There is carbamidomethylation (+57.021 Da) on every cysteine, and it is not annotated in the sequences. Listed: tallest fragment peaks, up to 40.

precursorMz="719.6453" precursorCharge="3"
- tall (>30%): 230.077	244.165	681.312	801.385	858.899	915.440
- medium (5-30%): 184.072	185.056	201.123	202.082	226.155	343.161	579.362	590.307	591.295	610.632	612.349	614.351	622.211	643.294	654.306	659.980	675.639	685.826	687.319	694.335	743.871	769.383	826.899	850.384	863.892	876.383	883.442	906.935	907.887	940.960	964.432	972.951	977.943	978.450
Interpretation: NDLDDVS[Phospho]HYEM[Oxidation]KEIQPK
Posterior probability: 99%
Formula: C88H138N23O36PS
Cleavages seen: 5 of 16
Ions assigned:
ion	m/z
y14-H3PO4²⁺	858.90
b2	230.08
y2	244.17
y15-H3PO4²⁺	915.44
y13-H3PO4²⁺	801.39
b3	343.16
y12-H3PO4²⁺	743.87
a2	202.08
y15²⁺	964.43
y14²⁺	907.89
y16-H3PO4²⁺	972.95
y11-H3PO4²⁺	694.34
y15³⁺	643.29
y5	614.35
y2-H2O	226.16
y9²⁺	591.30

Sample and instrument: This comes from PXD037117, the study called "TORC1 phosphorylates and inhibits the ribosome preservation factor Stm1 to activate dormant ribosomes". Species in the dataset: Saccharomyces cerevisiae and Homo sapiens. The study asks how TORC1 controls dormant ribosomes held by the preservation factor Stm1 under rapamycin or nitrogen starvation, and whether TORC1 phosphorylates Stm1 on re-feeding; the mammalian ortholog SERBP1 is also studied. Recorded for this sample: extract: phosphopeptides (Fe(III)-IMAC enrichment). Instrument | Orbitrap Fusion Lumos.